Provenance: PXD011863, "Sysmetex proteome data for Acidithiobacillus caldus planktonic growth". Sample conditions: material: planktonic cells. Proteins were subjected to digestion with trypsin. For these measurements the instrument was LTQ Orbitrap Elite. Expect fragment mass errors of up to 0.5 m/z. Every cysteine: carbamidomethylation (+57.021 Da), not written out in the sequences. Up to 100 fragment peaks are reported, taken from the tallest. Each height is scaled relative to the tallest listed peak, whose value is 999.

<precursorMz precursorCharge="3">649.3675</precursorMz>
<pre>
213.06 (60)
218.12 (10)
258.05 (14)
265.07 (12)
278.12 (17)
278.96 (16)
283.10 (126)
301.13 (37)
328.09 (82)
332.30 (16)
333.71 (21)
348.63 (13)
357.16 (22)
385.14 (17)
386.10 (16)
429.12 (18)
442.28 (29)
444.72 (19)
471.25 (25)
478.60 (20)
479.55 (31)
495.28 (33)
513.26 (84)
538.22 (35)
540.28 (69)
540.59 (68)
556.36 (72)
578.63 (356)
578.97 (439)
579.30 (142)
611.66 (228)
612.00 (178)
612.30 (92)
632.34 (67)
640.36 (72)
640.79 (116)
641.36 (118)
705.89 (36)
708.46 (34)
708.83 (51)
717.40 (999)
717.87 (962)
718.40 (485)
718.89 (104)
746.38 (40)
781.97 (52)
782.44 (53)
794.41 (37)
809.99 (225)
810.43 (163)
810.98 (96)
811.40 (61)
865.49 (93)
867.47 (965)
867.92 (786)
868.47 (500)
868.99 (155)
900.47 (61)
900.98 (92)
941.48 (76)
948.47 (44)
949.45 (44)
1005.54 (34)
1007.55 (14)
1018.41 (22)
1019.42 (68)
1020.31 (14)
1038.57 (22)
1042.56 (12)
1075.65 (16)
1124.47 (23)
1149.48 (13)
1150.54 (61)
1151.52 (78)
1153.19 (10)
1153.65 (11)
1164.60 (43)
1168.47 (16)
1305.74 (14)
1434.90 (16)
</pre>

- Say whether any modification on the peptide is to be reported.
  Negative.

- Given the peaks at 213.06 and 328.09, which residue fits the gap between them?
  The observed gap, 115.03, agrees with the residue mass of aspartate (D), 115.03.

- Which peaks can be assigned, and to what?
  m/z 213.06: b2
m/z 328.09: b3
m/z 495.28: b5-H2O
m/z 513.26: b5
m/z 540.59: y15+++
m/z 578.63: b11++
m/z 611.66: y17+++
m/z 705.89: b13++
m/z 708.46: y13-H2O++
m/z 717.40: y13++
m/z 809.99: y15++
m/z 867.47: y16++
m/z 900.98: b17++
m/z 941.48: b9
m/z 1005.54: y9
m/z 1042.56: b10

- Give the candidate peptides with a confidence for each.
  IVDGKPTMVTLVRGFNAK - 99%

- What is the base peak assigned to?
  m/z 717.40 is labelled y13++, which refers to the last 13 residues (PTMVTLVRGFNAK), charge 2+.